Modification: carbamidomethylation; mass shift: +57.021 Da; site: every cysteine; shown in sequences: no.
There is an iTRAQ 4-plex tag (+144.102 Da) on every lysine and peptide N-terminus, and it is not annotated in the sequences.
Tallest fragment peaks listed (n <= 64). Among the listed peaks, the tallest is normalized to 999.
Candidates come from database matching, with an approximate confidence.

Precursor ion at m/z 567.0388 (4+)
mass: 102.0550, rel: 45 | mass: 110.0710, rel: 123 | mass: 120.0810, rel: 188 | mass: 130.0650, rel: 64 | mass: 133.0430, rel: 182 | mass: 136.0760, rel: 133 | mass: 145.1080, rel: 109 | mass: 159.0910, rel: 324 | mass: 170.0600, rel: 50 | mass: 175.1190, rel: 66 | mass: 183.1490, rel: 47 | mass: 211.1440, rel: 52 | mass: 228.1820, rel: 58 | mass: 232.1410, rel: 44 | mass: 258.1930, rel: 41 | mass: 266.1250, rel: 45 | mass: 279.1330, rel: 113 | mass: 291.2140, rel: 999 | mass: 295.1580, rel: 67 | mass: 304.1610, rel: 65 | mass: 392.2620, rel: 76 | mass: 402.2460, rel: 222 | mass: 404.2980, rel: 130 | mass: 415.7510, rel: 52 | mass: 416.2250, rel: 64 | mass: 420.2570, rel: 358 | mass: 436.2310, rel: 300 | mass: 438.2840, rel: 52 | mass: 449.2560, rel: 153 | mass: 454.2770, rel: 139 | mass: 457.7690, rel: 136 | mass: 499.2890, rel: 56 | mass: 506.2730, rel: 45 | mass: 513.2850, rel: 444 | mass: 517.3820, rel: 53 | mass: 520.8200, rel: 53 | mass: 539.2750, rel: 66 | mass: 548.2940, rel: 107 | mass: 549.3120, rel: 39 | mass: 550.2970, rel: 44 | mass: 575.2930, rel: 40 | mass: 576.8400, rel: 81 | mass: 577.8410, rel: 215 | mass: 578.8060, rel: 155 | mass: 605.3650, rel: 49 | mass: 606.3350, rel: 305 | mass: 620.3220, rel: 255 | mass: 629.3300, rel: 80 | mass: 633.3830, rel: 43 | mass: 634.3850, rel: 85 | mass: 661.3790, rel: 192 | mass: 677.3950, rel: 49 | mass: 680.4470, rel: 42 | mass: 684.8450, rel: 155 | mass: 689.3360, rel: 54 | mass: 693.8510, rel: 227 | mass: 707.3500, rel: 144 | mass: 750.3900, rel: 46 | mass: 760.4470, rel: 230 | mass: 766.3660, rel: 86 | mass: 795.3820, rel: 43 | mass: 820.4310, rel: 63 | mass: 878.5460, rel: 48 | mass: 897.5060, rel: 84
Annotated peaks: 291.21 = y1, 513.29 = b7^2, 420.26 = y2, 159.09 = W immonium, 606.34 = y3, 620.32 = b9-H2O^2, 760.45 = b5, 693.85 = b10^2, 402.25 = y2-H2O, 661.38 = b4, 120.08 = F immonium, 133.04 = C(cam) immonium, 684.85 = b10-H2O^2, 578.81 = b8^2, 449.26 = b6^2, 110.07 = H immonium, 145.11 = whole tag, 548.29 = b3, 766.37 = y4, 897.51 = b6, 629.33 = b9^2, 295.16 = y3-NH3^2, 750.39 = b11^2, 266.13 = int(HQ), 102.06 = E immonium, 633.38 = a4
Ranking: {"FQQLVHQMTELCWEK": 0.99}
Formula: C96[13C]6H157N25[15N]2O27S2 | Monoisotopic mass: 2264.1326 Da | Precursor mass error: -2.9 ppm | Bond coverage: 12 of 14 | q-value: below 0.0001 | Source protein: Mitochondrial import inner membrane translocase subunit Tim8 A (Timm8a1, Q9WVA2) | Protein positions: 32-46 | Taxon: Mus musculus | Measured neutral mass: 2264.126 Da | Order not fixed by the main ion series: F1-Q3

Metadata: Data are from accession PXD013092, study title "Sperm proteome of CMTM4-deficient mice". This one is from Mus musculus. Conditions of this sample: material: sperm; itraq mix: Cmtm4 knockout and wild type. Digestion of the proteins employed trypsin. Instrument | Q Exactive.